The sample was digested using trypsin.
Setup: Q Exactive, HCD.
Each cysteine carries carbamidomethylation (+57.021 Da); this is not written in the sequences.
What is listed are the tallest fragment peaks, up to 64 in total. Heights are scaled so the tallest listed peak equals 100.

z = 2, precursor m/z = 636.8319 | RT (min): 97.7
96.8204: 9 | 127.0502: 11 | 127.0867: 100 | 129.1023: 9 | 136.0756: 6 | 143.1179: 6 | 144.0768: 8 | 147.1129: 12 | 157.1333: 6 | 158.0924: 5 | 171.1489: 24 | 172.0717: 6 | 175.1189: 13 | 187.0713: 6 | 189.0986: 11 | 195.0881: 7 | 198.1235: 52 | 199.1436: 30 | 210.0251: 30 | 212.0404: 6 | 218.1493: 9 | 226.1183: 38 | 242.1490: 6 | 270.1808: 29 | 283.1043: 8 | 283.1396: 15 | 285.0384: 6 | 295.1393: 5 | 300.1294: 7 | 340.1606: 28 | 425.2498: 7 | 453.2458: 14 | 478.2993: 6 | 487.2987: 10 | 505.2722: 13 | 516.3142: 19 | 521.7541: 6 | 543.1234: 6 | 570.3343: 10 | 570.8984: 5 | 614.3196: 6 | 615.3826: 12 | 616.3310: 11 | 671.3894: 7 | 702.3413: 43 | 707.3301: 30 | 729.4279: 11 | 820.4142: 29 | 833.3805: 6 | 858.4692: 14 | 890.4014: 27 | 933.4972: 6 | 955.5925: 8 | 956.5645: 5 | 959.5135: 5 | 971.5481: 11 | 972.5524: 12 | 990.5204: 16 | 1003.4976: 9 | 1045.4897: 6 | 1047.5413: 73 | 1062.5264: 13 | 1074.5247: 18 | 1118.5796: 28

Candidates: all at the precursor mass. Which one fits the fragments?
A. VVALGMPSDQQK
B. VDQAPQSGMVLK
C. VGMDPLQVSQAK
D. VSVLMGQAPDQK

The answer is VVALGMPSDQQK, option A.

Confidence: 99%
Peak annotations:
129.1023 → y1-H2O
147.1129 → y1
171.1489 → a2
199.1436 → b2
270.1808 → b3
702.3413 → y6
833.3805 → y7
890.4014 → y8
1074.5247 → y10